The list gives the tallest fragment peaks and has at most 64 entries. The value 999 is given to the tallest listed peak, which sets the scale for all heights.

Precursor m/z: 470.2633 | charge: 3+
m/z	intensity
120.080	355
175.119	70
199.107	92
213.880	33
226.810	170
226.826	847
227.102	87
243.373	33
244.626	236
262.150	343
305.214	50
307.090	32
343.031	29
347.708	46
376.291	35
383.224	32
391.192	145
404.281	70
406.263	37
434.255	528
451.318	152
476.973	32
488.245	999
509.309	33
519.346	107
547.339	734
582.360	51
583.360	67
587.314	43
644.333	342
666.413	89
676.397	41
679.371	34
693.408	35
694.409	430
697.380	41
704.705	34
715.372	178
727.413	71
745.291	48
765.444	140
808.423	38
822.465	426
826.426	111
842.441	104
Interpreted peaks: 120.08 (immonium F), 175.12 (y1+), 199.11 (internal PE-CO), 227.10 (internal PE), 244.63 (y4++), 262.15 (y2+), 305.21 (intact tag), 391.19 (y3+), 406.26 (a1+), 434.26 (b1+), 488.25 (y4+), 519.35 (a2+), 547.34 (b2+), 587.31 (y5+), 644.33 (y6+), 666.41 (a3+), 676.40 (b3-H2O+), 694.41 (b3+), 715.37 (y7+), 765.44 (b4+), 822.47 (b5+)
ID: [+304.2071]-ELFAGVPESR
Estimated probability: 0.99
Also possible: none
Modified residues: a TMTpro tag on the N-terminus; Molecular formula: C57[13C]7H102N14[15N]2O19; Monoisotopic mass: 1407.7683 Da; Backbone bonds with an ion: 9 of 9; Stretches of unproven order: none

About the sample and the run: Cleaved with trypsin. Note that the instrument was Orbitrap Fusion Lumos.